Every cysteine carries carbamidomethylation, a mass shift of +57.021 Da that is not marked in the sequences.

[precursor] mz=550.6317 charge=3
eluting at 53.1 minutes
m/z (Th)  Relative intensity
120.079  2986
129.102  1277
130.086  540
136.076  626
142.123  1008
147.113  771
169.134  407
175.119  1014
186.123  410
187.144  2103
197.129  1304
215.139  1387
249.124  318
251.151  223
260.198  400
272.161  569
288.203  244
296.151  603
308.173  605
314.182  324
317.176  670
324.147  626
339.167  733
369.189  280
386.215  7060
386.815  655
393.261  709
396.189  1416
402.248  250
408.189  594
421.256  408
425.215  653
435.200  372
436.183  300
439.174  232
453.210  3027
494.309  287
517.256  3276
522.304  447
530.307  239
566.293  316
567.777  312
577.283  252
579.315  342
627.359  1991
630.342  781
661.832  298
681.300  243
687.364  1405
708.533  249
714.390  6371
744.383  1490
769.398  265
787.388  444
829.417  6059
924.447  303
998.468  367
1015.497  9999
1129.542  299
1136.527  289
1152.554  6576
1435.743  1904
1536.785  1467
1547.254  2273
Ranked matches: {"ITLGLHWDSPQNIR": "99%"}
Mods: none; Molecular formula: C74H116N22O21; Precursor mass error: +2.9 ppm; Matched intensity: 54%; Observed mass: 1648.873 Da; Order taken from the database: G4-L5
Fragment annotation:
175.12: y1
187.14: a2
197.13: b2-H2O
215.14: b2
251.15: internal LH
272.16: internal TLG
288.20: y2
296.15: internal HW-CO
308.17: internal GLH
314.18: y5++
324.15: internal HW
402.25: y3
421.26: internal LGLH
439.17: internal HWD
530.31: y4
567.78: y9-H2O++
627.36: y5
661.83: y11++
714.39: y6
829.42: y7
998.47: y8-NH3
1015.50: y8
1152.55: y9
1435.74: y12
1536.79: y13
Likely interfering peptide: QINGGLMPGGR [z=2] - y4 386.22, y5 517.26, y6 630.34, y7 687.36, y8 744.38

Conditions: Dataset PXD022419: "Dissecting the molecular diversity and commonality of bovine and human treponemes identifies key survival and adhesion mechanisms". Conditions of this sample: organism: Treponema phagedenis; material: cell pellet. enzyme=trypsin. Data were collected on Q Exactive.